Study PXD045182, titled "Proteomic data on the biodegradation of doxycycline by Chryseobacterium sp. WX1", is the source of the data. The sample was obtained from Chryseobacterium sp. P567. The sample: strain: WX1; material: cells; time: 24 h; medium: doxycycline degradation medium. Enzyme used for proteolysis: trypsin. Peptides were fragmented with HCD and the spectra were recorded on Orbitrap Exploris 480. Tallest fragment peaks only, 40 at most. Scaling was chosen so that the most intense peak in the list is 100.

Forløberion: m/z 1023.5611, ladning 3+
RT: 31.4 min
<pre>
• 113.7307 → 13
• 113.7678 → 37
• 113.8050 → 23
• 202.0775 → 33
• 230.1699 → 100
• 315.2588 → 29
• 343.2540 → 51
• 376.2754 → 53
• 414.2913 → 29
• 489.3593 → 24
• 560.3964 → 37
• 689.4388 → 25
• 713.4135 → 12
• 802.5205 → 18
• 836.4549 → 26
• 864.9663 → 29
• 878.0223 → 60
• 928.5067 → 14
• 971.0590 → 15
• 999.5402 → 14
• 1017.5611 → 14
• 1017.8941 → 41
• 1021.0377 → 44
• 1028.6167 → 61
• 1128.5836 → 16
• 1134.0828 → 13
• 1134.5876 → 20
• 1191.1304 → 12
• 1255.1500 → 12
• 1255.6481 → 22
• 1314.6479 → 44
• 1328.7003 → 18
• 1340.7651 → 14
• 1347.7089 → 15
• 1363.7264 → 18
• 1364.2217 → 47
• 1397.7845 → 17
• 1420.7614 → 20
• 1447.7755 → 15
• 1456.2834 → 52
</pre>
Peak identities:
230.17,cleaved tag
315.26,a1
343.25,b1
376.28,y1
414.29,b2
489.36,y2
560.40,y3
689.44,y4
713.41,b7
802.52,y5
836.45,b14²⁺
864.97,b15²⁺
878.02,y12²⁺
928.51,b9
971.06,y14²⁺
999.54,b10
1017.56,p-H2O³⁺
1017.89,p-NH3³⁺
1021.04,b18²⁺
1028.62,y7
1128.58,b11
1134.08,b20²⁺
1134.59,b20²⁺ iso1
1255.15,b22²⁺
1255.65,b22²⁺ iso1
1314.65,b13
1340.77,y10
1363.73,y24²⁺
1364.22,y24²⁺ iso1
1397.78,y11
Top candidate: (tmt)-IAGGGGASQAEADK(tmt)GPTNPEIEALK(tmt)
Certainty: near certain, 99%
PTMs: a TMT 6/10/11-plex tag on the N-terminus, a TMT 6/10/11-plex tag on K14 and a TMT 6/10/11-plex tag on K25
Cleavages seen: 15 of 24
Source protein: Tetratricopeptide repeat protein (EU348_01945, A0A411DI06)
Residues: 395-419
Measured neutral mass: 3067.661 Da
Cleavage: one end was not made by the enzyme
Order not shown by the fragments: G3-A7, S8-Q9, A12-D13, P16-N18, P19-E20